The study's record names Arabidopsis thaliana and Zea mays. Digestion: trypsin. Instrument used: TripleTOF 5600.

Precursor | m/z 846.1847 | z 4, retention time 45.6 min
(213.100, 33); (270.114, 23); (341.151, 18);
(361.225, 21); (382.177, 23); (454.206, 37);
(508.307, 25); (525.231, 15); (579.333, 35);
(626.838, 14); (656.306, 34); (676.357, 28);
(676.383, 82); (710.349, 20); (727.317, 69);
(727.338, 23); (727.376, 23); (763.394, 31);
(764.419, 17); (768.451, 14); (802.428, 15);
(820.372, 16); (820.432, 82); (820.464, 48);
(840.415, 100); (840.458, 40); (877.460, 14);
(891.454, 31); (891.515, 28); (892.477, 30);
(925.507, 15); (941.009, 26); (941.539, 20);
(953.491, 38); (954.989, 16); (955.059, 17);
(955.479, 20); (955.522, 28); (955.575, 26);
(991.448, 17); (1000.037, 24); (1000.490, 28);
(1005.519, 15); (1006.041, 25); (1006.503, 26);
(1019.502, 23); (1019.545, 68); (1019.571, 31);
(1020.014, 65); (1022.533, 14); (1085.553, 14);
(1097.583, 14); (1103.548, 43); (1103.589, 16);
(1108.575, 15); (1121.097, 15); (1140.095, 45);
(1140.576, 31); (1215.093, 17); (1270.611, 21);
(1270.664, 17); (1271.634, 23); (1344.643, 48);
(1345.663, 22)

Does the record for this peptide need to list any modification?
The answer is yes: acetylation on the N-terminus.

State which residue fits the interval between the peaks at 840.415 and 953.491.
Taking the difference yields 113.076, in agreement with leucine or isoleucine (L/I), residue mass 113.084.

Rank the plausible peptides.
(ac)-AREEQALLSTEIVNRGVEPSGPDAGSPAFSVR
Assignment confidence: 99%

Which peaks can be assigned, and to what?
int GPD at 270.114, int GPDA at 341.151, y3 at 361.225, b3-NH3 at 382.177, y4 at 508.307, int PSGPDA at 525.231, y5 at 579.333, b5 at 656.306, y6 at 676.383, b6 at 727.338, y7 at 763.394, y8-H2O at 802.428, y8 at 820.432, b7 at 840.415, y9 at 891.454, a8 at 925.507, b8 at 953.491, b17²⁺ at 954.989, b17²⁺ 13C at 955.479, y20²⁺ at 1000.037, y10 at 1006.503, b18²⁺ at 1019.545, b9-H2O at 1022.533, y11-H2O at 1085.553, y11 at 1103.548, y22²⁺ at 1121.097, b21²⁺ at 1140.095, y24²⁺ at 1215.093, b11 at 1270.611, y25²⁺ at 1271.634, y14 at 1344.643, y14 13C at 1345.663

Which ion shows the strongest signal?
That's b7 at m/z 840.415, in other words the first 7 residues (AREEQAL), charge 1+.

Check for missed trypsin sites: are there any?
No cut occurred after R2 and R15, so the count is 2.

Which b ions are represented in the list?
b5, b6, b7, b8, b11, b17, b18 and b21.